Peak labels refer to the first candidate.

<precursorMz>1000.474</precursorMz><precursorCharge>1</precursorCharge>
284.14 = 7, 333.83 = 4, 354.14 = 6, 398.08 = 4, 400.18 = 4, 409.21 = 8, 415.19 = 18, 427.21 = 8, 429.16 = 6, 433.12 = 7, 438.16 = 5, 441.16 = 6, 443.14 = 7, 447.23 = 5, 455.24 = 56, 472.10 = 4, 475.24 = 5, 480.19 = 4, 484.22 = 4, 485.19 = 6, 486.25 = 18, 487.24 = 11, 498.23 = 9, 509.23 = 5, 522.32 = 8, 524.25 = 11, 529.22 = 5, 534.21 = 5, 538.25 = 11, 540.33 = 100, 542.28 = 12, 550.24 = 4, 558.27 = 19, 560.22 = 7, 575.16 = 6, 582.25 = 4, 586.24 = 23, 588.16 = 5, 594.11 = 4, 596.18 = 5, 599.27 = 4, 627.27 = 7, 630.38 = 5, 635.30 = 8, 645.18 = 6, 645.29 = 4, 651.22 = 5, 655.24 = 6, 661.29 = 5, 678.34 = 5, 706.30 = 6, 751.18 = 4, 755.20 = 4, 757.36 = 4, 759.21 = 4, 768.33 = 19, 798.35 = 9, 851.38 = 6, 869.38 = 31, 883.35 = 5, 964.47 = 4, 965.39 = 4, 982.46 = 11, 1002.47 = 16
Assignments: b4-H2O 443.14 | y5-H2O 522.32 | y5 540.33 | a6 627.27 | b6 655.24 | b7 768.33 | b8-H2O 851.38 | b8 869.38 | parent-H2O 982.46
Best hit: SEDEPPLTL [near certain, 99%]
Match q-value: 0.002
Organism: Homo sapiens
Stretches of unproven order: S1-E4

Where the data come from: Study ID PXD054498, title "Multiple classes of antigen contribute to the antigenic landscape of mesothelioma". The sample under study is from Homo sapiens. Sample conditions: material: pleural effusion cells; clinical group: epithelioid malignant pleural mesothelioma; extract: HLA class I peptides (W6/32 immunoprecipitation). Which protease was used? None; the peptides were measured undigested. Mass spectrometer used: Bruker Daltonics timsTOF series.